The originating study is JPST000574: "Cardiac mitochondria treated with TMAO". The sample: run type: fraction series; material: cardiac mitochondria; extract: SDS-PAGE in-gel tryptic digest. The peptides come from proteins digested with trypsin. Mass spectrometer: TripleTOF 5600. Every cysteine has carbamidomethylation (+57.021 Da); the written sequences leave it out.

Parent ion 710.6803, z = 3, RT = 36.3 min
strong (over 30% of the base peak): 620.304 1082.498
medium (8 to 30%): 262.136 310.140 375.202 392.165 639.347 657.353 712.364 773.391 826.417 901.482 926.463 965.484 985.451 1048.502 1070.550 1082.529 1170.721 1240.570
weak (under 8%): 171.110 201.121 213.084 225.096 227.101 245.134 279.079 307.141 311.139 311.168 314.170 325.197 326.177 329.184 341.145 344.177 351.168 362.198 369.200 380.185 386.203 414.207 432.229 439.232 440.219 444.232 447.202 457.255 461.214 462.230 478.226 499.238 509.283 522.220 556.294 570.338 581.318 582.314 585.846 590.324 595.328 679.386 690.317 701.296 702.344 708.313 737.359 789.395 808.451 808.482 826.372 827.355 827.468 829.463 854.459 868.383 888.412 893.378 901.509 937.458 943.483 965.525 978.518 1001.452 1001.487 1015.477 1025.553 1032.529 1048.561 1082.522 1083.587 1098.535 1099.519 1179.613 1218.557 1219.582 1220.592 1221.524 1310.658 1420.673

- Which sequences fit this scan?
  {"AVASLNTPFM(ox)PPDPDVSPMK": "99%"}

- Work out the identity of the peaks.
  m/z 375.20: y3+ +PMK
m/z 462.23: y4+ +S
m/z 773.39: y7+ +PDV
m/z 888.41: y8+ +D
m/z 985.45: y9+ +P
m/z 1082.52: y10+ +P
m/z 171.11: b2+ +AV
m/z 329.18: b4+ +AS
m/z 657.35: b7+ +LNT
m/z 901.48: b9+ +PF
m/z 1048.50: b10+ +M(ox)
m/z 444.23: y4-H2O+
m/z 311.17: b4-H2O+
m/z 639.35: b7-H2O+

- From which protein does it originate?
  Bifunctional epoxide hydrolase 2 (Ephx2, P34914), residues 352 to 371.

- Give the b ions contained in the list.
  b2, b4, b7, b9 and b10.